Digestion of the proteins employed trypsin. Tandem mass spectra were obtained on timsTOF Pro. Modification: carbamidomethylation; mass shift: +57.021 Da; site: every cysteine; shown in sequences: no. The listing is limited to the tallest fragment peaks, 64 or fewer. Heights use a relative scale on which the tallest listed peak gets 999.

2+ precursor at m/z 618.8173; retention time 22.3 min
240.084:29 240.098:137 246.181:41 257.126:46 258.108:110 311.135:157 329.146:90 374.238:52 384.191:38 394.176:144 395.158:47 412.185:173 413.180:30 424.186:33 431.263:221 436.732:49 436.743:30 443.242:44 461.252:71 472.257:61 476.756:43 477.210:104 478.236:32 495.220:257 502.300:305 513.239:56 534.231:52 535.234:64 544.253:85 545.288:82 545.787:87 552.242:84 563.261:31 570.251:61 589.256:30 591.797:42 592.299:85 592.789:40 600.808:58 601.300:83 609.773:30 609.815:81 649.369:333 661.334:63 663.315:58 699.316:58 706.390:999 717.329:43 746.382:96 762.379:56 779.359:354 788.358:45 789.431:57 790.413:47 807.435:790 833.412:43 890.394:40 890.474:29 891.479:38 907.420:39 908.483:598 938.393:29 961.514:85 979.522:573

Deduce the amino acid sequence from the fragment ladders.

Neutral mass 1235.620 Da (precursor m/z 618.8173, 2+).

Take water plus a proton (19.018) as the start and read the y series from the C-terminus:
y2 246.181: +227.163 = a gap, perhaps K + V
y3 374.238: +128.057 = Q
y4 431.263: +57.025 = G
y5 502.300: +71.037 = A
y6 649.369: +147.069 = F
y7 706.390: +57.021 = G
y8 807.435: +101.045 = T
y9 908.483: +101.048 = T
y10 979.522: +71.039 = A
Intact peptide (MH+) less the final y ion: 257.11 = a gap, perhaps A + W, or E + Q

b series, read from the N-terminus, beginning at a proton (1.007):
b2 258.108: +257.101 = a gap, perhaps A + W, or C(+57.02) + P, or E + Q
b3 329.146: +71.038 = A

Partial sequence: [257.101 Da]ATTGFAGQ[227.163 Da].

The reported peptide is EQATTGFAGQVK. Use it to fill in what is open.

257.101 Da is EQ, whose residues add up to 257.101.
227.163 Da is VK, whose residues add up to 227.163.
Total: 1235.615 Da calculated, 1235.620 Da from the precursor.

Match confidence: firm, 99%
Peaks accounted for: b2-H2O at 240.098; y2 at 246.181; int(AGQ) at 257.126; b2 at 258.108; b3-H2O at 311.135; b3 at 329.146; y3 at 374.238; b4-H2O at 412.185; y4 at 431.263; y5 at 502.300; y11-H2O(2+) at 545.288; y11-NH3(2+) at 545.787; b6-H2O at 570.251; precursor-H2O(2+) at 609.815; y6 at 649.369; y7 at 706.390; b7-H2O at 717.329; b8-H2O at 788.358; y8-H2O at 789.431; y8-NH3 at 790.413; y8 at 807.435; y9-H2O at 890.474; y9 at 908.483; y10-H2O at 961.514; y10 at 979.522